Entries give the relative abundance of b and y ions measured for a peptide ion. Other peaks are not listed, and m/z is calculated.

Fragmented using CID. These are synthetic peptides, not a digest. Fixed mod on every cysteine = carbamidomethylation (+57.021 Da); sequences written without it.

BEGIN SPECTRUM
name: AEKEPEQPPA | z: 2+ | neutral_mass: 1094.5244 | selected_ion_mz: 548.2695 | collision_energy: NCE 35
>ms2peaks
187.108;150 = y2 | 201.087;60 = b2 |
284.160;930 = y3 | 329.182;100 = b3 |
412.219;30 = y4 | 448.230;90 = y8²⁺ |
455.219;40 = b8²⁺ | 458.225;200 = b4 |
503.746;70 = b9²⁺ | 512.751;30 = y9²⁺ |
541.262;20 = y5 | 638.314;190 = y6 |
684.320;60 = b6 | 767.357;390 = y7 |
812.378;1000 = b7 | 895.452;250 = y8 |
909.431;60 = b8
END SPECTRUM

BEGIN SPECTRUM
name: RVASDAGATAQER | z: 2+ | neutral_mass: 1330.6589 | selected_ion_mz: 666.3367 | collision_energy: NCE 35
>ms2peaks
304.162;10 = y2 | 414.246;30 = b4 |
415.212;30 = b9²⁺ | 432.220;60 = y3 |
503.257;20 = y4 | 514.760;20 = b11²⁺ |
529.273;870 = b5 | 579.281;20 = b12²⁺ |
588.286;20 = y12²⁺ | 600.310;80 = b6 |
604.305;30 = y5 | 657.331;140 = b7 |
675.342;10 = y6 | 728.369;80 = b8 |
732.363;100 = y7 | 803.401;1000 = y8 |
829.416;60 = b9 | 900.453;120 = b10 |
918.428;30 = y9 | 1005.460;30 = y10 |
1028.512;90 = b11 | 1076.497;80 = y11 |
1157.555;160 = b12 | 1175.565;100 = y12
END SPECTRUM

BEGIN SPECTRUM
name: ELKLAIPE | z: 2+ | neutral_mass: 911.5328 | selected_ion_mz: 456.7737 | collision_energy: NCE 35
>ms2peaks
243.134;20 = b2 | 245.113;1000 = y2 |
358.197;40 = y3 | 371.229;20 = b3 |
383.247;60 = b7²⁺ | 392.252;30 = y7²⁺ |
429.234;50 = y4 | 555.350;20 = b5 |
668.434;240 = b6 | 670.413;30 = y6 |
765.487;70 = b7
END SPECTRUM

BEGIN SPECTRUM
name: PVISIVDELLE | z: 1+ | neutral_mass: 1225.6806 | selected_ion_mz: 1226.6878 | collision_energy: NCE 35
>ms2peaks
397.245;20 = b4 | 510.329;30 = b5 |
609.397;70 = b6 | 717.367;10 = y6 |
724.424;100 = b7 | 830.451;10 = y7 |
853.467;240 = b8 | 917.483;20 = y8 |
966.551;790 = b9 | 1030.567;20 = y9 |
1079.635;1000 = b10
END SPECTRUM

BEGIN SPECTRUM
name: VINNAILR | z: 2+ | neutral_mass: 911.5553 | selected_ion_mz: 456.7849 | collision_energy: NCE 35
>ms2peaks
175.119;60 = y1 | 213.160;260 = b2 |
288.203;140 = y2 | 327.203;60 = b3 |
350.709;50 = y6²⁺ | 401.287;180 = y3 |
407.251;60 = y7²⁺ | 441.246;50 = b4 |
472.324;70 = y4 | 512.283;90 = b5 |
586.367;110 = y5 | 625.367;40 = b6 |
700.410;1000 = y6 | 738.451;40 = b7 |
813.494;30 = y7
END SPECTRUM

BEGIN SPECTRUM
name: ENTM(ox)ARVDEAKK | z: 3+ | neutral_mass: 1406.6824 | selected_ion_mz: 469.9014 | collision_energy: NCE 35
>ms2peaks
147.113;15 = y1 | 238.147;30 = y4²⁺ |
244.093;15 = b2 | 295.661;30 = y5²⁺ |
345.140;15 = b3 | 346.245;61 = y3 |
423.246;227 = y7²⁺ | 458.764;1000 = y8²⁺ |
475.287;61 = y4 | 532.282;197 = y9²⁺ |
582.806;273 = y10²⁺ | 590.314;121 = y5 |
631.296;76 = b11²⁺ | 639.827;45 = y11²⁺ |
689.383;61 = y6
END SPECTRUM

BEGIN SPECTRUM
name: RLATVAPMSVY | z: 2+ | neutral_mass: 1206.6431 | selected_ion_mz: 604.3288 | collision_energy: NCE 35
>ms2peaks
182.081;48 = y1 | 281.150;95 = y2 |
355.221;48 = b7²⁺ | 368.182;48 = y3 |
420.742;95 = b8²⁺ | 464.258;190 = b9²⁺ |
513.792;857 = b10²⁺ | 541.346;428 = b5 |
596.275;810 = y5 | 612.383;1000 = b6 |
667.312;286 = y6 | 840.476;190 = b8 |
927.508;286 = b9 | 1026.576;238 = b10
END SPECTRUM

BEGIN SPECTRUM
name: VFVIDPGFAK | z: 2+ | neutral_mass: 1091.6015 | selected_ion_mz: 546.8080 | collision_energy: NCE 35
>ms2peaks
247.144;580 = b2 | 346.213;300 = b3 |
423.740;130 = y8²⁺ | 459.297;100 = b4 |
497.274;100 = y9²⁺ | 519.293;340 = y5 |
574.324;110 = b5 | 634.320;290 = y6 |
747.404;630 = y7 | 846.472;1000 = y8 |
875.466;20 = b8 | 946.503;10 = b9 |
993.540;20 = y9
END SPECTRUM

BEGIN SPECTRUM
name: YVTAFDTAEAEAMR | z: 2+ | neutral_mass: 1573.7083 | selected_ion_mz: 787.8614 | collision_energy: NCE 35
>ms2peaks
263.139;130 = b2 | 306.159;90 = y2 |
364.187;150 = b3 | 377.197;250 = y3 |
389.182;30 = y7²⁺ | 435.224;200 = b4 |
506.239;360 = y4 | 570.753;140 = y10²⁺ |
577.276;450 = y5 | 582.292;220 = b5 |
606.272;20 = y11²⁺ | 656.796;650 = y12²⁺ |
697.319;210 = b6 | 706.319;630 = y6 |
777.356;240 = y7 | 798.367;60 = b7 |
869.404;200 = b8 | 878.404;470 = y8 |
993.431;1000 = y9 | 998.447;170 = b9 |
1069.484;140 = b10 | 1140.499;890 = y10 |
1198.526;170 = b11 | 1211.536;300 = y11 |
1269.563;60 = b12 | 1312.584;620 = y12 |
1400.604;80 = b13
END SPECTRUM

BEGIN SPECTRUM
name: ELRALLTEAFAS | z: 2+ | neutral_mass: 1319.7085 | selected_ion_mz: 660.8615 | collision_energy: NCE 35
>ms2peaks
324.155;20 = y3 | 395.193;20 = y4 |
399.235;20 = b3 | 499.287;120 = b9²⁺ |
524.235;40 = y5 | 572.822;520 = b10²⁺ |
583.356;40 = b5 | 596.340;30 = y11²⁺ |
608.340;1000 = b11²⁺ | 625.283;70 = y6 |
696.440;70 = b6 | 738.367;30 = y7 |
797.488;60 = b7 | 926.531;70 = b8 |
997.568;160 = b9 | 1144.636;100 = b10
END SPECTRUM

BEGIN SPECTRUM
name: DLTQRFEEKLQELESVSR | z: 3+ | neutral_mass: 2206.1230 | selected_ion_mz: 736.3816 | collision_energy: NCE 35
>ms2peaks
229.118;25 = b2 | 262.151;37 = y2 |
330.166;25 = b3 | 361.219;49 = y3 |
448.251;407 = y4 | 474.243;25 = y8²⁺ |
530.785;49 = y9²⁺ | 574.291;62 = b9²⁺ |
577.294;617 = y5 | 594.833;234 = y10²⁺ |
614.326;148 = b5 | 630.833;469 = b10²⁺ |
659.354;284 = y11²⁺ | 690.378;815 = y6 |
694.862;136 = b11²⁺ | 723.875;49 = y12²⁺ |
759.383;160 = b12²⁺ | 761.394;111 = b6 |
797.410;74 = y13²⁺ | 815.925;74 = b13²⁺ |
819.421;1000 = y7 | 875.460;62 = y14²⁺ |
880.447;148 = b14²⁺ | 890.437;555 = b7 |
923.963;37 = b15²⁺ | 939.489;111 = y15²⁺ |
947.479;963 = y8 | 973.497;49 = b16²⁺ |
990.013;234 = y16²⁺ | 1017.013;25 = b17²⁺ |
1019.479;716 = b8 | 1060.563;469 = y9 |
1147.574;333 = b9 | 1188.658;25 = y10 |
1260.658;74 = b10
END SPECTRUM